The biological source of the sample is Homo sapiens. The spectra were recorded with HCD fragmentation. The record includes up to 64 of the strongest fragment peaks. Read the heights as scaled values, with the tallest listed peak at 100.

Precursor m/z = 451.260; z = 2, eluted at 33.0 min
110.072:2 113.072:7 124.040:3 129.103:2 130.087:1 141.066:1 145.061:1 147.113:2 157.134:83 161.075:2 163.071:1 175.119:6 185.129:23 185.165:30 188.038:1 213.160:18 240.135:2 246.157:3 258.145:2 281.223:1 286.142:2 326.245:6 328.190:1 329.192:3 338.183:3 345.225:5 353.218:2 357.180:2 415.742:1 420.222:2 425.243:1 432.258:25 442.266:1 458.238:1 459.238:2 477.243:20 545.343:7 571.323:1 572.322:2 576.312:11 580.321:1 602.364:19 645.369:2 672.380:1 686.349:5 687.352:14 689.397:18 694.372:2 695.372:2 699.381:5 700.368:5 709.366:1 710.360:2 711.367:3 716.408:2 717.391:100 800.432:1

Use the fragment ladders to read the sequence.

For the precursor at m/z 451.260 in charge state 2+, the neutral mass is 900.505 Da.

In the y series, reading runs from the C-terminus and begins at water plus a proton (19.018):
y1 175.119: +156.101 = R
y2 246.157: +71.038 = A
y3 345.225: +99.068 = V
y4 432.258: +87.033 = S
y5 545.343: +113.085 = L/I
y6 602.364: +57.021 = G
y7 717.391: +115.027 = a mass that would fit D
Step from the last y ion to MH+: 184.12 = a gap that may be A + L/I (this step gives no order)

The b ions, taken from the N-terminus, build up from a proton (1.007):
b2 185.129: +184.122 = a gap that may be A + L/I (this step gives no order)
b4 357.180: +172.051 = a gap that may be D + G (this step gives no order)

Combined: [184.122 Da][115.027 Da]GLSVAR. These steps give only the mass of each gap. Any L could be I.

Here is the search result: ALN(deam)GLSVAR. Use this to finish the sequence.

184.122: AL, 184.121 by calculation
115.027: N(deam), 115.027 by calculation
The whole peptide comes to 900.503 Da, against 900.505 measured.

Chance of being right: 99%
Labelled peaks:
ion	m/z
y7	717.391
a2	157.134
y4	432.258
b2	185.129
y6	602.364
y5	545.343
y1	175.119
y7-H2O	699.381
y3	345.225
y7-NH3	700.368
y2	246.157
internal GLS	258.145
internal LN(deam)G	286.142
b4	357.180
internal GLS-H2O	240.135
y8²⁺	415.742